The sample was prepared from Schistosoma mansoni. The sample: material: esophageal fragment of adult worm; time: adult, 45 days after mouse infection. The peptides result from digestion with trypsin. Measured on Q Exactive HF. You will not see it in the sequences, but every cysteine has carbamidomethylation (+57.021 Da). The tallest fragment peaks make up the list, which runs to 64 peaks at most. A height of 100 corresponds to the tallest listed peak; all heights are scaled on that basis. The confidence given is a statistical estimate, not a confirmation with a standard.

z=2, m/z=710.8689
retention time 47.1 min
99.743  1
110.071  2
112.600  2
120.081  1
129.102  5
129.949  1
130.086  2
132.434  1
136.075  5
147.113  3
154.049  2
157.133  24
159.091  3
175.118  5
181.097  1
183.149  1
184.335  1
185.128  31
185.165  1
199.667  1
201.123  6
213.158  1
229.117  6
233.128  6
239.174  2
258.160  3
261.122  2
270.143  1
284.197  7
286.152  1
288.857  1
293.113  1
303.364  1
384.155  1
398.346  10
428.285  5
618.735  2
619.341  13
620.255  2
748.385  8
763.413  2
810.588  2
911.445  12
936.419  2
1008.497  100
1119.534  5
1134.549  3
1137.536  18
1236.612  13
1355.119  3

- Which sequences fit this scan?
  1. AIVEPYETEITR: 99%

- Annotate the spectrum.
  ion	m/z
y8	1008.50
b2	185.13
a2	157.13
y9	1137.54
y5	619.34
y10	1236.61
y7	911.45
y6	748.39
b3	284.20
internal-PY-CO	233.13
internal-VE-CO	201.12
internal-VE	229.12
y9-H2O	1119.53
imm(Y)	136.08
y1	175.12
internal-PYETE	620.26
internal-PY	261.12
internal-IV-CO	185.17
internal-IV	213.16
internal-YE	293.11

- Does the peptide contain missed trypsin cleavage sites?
  No missed sites.

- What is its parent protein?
  FYVE-type domain-containing protein (A0A3Q0KKX5), residues 223 to 234 (shared; other genes: 1).

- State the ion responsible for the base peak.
  m/z 1008.497 is y8: the last 8 residues (PYETEITR), charge 1+.